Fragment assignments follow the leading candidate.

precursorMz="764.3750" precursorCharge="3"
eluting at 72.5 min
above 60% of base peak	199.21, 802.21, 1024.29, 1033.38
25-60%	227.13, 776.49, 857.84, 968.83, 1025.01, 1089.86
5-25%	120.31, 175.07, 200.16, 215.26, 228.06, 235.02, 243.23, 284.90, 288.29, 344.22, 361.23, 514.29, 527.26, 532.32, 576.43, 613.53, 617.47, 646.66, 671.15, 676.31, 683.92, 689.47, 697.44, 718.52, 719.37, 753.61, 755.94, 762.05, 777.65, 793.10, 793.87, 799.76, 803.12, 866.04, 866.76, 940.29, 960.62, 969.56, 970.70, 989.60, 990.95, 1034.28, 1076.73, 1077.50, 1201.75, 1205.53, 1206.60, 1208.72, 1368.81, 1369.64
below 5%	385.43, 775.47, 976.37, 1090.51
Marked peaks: 175.07 (y1 +R), 361.23 (y2 +W), 776.49 (y6), 989.60 (y8 +NV), 1205.53 (y10 +ES), 753.61 (y12^2 +HY), 866.76 (y14^2 +EP), 940.29 (y15^2 +F), 968.83 (y16^2 +G), 1033.38 (y17^2 +E), 1089.86 (y18^2 +L), 227.13 (b2 +IL), 344.22 (y2-NH3), 199.21 (a2), 532.32 (a5), 802.21 (y13^2 or b14^2), 857.84 (y14-NH3^2 or y14-H2O^2), 777.65 (y6+i), 1206.60 (y10+i)
Peptide call: ILEGFEPHYESNVSSQLWR, firm, 99%
Modified residues: none
Chemical formula: C104H151N27O32
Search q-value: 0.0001
Order not shown by the fragments: E6-P7, H8-Y9, E10-S11, N12-V13, S14-L17

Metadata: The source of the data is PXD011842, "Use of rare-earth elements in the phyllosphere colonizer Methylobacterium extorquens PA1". Sample species: Methylorubrum extorquens PA1. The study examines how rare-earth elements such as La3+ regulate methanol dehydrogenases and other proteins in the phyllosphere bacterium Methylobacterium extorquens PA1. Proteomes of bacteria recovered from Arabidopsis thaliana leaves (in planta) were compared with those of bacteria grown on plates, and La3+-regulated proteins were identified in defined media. Recorded for this sample: strain: PA1; material: bacterial cells. The protease used was trypsin. Fragmentation: HCD; instrument: Orbitrap Fusion. Fragment m/z values are accurate only to about 0.5.